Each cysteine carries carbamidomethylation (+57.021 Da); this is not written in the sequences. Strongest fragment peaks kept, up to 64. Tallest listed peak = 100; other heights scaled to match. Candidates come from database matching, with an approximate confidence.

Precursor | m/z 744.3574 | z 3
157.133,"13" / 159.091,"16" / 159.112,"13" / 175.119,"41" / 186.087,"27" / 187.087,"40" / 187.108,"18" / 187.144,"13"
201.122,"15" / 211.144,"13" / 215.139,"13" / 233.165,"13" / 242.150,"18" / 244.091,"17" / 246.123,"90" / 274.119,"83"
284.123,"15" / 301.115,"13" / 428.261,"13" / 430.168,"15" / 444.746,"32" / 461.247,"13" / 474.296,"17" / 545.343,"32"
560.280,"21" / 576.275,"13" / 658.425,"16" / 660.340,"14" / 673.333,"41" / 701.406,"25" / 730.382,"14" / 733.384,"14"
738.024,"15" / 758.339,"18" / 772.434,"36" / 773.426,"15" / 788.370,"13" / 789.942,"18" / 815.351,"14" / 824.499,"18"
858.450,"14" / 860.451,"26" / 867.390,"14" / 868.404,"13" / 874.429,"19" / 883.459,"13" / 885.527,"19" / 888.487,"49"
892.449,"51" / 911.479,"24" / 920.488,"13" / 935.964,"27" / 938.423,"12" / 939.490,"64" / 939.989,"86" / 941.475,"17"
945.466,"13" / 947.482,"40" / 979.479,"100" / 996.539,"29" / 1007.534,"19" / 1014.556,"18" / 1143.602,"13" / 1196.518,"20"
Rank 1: SWSSPADLSTAAFPM(ox)LAALEK + a sodium ion in place of a proton (+21.982 Da) (site open) [0.30]; or something else [0.70]
Neutral mass: 2230.050 Da
Peak labels:
979.479,y19 2+
246.123,a2
274.119,b2
892.449,y17 2+
888.487,y8
947.482,y19-CH4SO 2+
444.746,y8 2+
935.964,y18 2+
860.451,y17-CH4SO 2+
1196.518,b12
159.091,imm. W
430.168,b4-H2O
773.426,y7-H2O

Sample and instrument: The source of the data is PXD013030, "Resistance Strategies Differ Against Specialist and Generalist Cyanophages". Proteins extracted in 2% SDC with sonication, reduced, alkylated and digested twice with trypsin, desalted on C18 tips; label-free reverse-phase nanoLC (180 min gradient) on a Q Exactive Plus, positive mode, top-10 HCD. The sample: organism: Synechococcus; treatment: uninfected. The protein sample was treated with trypsin for digestion. Note that fragmentation was by HCD.